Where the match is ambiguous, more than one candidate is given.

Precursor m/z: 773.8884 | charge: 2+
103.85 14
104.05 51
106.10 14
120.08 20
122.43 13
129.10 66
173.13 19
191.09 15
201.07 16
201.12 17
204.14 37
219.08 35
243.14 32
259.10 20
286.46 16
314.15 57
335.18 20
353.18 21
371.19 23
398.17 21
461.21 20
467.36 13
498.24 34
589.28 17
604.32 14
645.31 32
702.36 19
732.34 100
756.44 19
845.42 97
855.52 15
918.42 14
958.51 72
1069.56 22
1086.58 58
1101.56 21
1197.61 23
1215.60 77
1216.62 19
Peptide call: MSIEQLLSFYMGK
Confidence in the match: almost certain, 99%
Modifications: none
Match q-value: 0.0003
Order not fixed by the main ion series: M1-S2, G12-K13
Matched peaks:
103.85 14 unknown
104.05 51 M immonium
106.10 14 unknown
120.08 20 F immonium
122.43 13 unknown
129.10 66 y1-H2O
173.13 19 internal-SI-CO
191.09 15 a2
201.07 16 b2-H2O
201.12 17 internal-SI
204.14 37 y2
219.08 35 b2
243.14 32 internal-IE
259.10 20 unknown
286.46 16 unknown
314.15 57 b3-H2O
335.18 20 y3
353.18 21 internal-IEQ-H2O
371.19 23 internal-IEQ
398.17 21 internal-SFY
461.21 20 b4
467.36 13 unknown
498.24 34 y4
589.28 17 b5
604.32 14 unknown
645.31 32 y5
702.36 19 b6
732.34 100 y6
756.44 19 unknown
845.42 97 y7
855.52 15 unknown
918.42 14 unknown
958.51 72 y8
1069.56 22 unknown
1086.58 58 y9
1101.56 21 unknown
1197.61 23 y10-H2O
1215.60 77 y10
1216.62 19 unknown

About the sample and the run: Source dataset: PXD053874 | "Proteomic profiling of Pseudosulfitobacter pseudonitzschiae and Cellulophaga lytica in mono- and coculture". The study covers Cellulophaga lytica and Pseudosulfitobacter pseudonitzschiae. The sample: material: cells from agar colonies; medium: RMAR agar (1.2% agar). The proteins were cleaved with trypsin. The instrument in this experiment was Orbitrap Exploris 480; ions were fragmented by HCD.